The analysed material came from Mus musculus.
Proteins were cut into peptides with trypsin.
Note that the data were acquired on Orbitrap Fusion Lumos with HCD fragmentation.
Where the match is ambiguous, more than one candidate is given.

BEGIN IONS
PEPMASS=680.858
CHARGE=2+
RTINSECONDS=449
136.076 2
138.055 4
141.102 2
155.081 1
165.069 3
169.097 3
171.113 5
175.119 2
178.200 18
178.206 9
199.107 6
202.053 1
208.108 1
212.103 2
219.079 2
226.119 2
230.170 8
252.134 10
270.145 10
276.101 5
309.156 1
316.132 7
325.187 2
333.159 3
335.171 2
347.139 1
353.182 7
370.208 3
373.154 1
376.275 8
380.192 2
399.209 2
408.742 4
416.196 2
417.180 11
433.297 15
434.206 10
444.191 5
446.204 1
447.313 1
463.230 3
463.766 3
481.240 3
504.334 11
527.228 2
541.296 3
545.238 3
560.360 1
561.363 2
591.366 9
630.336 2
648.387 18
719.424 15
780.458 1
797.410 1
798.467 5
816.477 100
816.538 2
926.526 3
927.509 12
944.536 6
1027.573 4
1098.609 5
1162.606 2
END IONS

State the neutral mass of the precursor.
A neutral mass of 1359.701 Da follows from (m/z − 1.00728) × 2.

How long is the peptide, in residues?
It contains 12 residues.

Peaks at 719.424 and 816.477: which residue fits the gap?
The spacing of 97.053 matches proline (P), whose residue mass is 97.053.

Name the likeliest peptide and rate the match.
TPAM[+15.9949]QPAGSAGK[+229.1629] (99%)

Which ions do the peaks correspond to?
376.275 = y(1), 433.297 = y(2), 504.334 = y(3), 591.366 = y(4), 648.387 = y(5), 719.424 = y(6), 816.477 = y(7), 408.742 = y(7)(2+), 944.536 = y(8), 1162.606 = y(10), 630.336 = y(11)(2+), 199.107 = b(2), 270.145 = b(3), 417.180 = b(4), 545.238 = b(5), 798.467 = y(7)-H2O, 926.526 = y(8)-H2O, 927.509 = y(8)-NH3, 463.766 = y(8)-H2O(2+), 1027.573 = y(9)-CH4SO, 1098.609 = y(10)-CH4SO, 252.134 = b(3)-H2O, 353.182 = b(4)-CH4SO, 481.240 = b(5)-CH4SO, 527.228 = b(5)-H2O, 171.113 = a(2), 141.102 = internal PA-CO, 169.097 = internal PA, 219.079 = internal AM[+15.9949], 226.119 = internal QP, 276.101 = internal M[+15.9949]Q, 316.132 = internal PAM[+15.9949], 347.139 = internal AM[+15.9949]Q, 373.154 = internal M[+15.9949]QP, 444.191 = internal PAM[+15.9949]Q, 230.170 = cleaved tag

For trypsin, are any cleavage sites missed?
Zero.

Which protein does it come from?
Cordon-bleu protein-like 1 (Cobll1, Q3UMF0), residues 16 to 27.

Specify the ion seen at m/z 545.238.
The peak at m/z 545.238 is assigned to b(5), which represents the first 5 residues (TPAMQ), charge 1+.